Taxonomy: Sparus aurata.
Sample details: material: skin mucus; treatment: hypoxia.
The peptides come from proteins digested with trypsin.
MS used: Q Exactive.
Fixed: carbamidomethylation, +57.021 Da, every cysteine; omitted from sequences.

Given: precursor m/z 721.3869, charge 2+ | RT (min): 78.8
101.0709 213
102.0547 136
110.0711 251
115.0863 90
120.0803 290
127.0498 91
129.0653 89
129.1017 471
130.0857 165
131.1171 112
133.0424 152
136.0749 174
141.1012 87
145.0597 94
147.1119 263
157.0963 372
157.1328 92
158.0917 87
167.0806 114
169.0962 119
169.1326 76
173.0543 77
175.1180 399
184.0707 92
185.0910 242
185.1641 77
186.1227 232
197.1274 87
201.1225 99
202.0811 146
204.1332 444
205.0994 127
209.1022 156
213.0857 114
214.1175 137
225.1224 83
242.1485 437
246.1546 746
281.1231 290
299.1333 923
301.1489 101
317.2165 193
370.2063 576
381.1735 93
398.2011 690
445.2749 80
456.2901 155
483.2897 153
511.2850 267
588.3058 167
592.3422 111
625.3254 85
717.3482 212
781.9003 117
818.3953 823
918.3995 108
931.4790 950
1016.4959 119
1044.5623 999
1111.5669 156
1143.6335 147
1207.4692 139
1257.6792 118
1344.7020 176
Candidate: PSNVLLTENLDAR
Estimated probability: 0.99
Molecular formula: C61H104N18O22 | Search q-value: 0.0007 | Protein: Receptor-interacting serine/threonine-protein kinase 3-like (LOC115586810, A0A671YB67) | Organism: Sparus aurata | Observed mass: 1440.759 Da
Ions assigned: imm. E = 102.0547; a2 = 157.0963; y1-NH3 = 158.0917; b2-H2O = 167.0806; y1 = 175.1180; internal SN-H2O = 184.0707; b2 = 185.0910; internal NV-CO = 186.1227; internal SN = 202.0811; internal NV = 214.1175; y2 = 246.1546; b3-H2O = 281.1231; b3 = 299.1333; internal SNV = 301.1489; a4 = 370.2063; b4-NH3 = 381.1735; b4 = 398.2011; a5 = 483.2897; b5 = 511.2850; y5 = 588.3058; y6 = 717.3482; y7 = 818.3953; y8 = 931.4790; y9 = 1044.5623; y10 = 1143.6335; y11 = 1257.6792; y12 = 1344.7020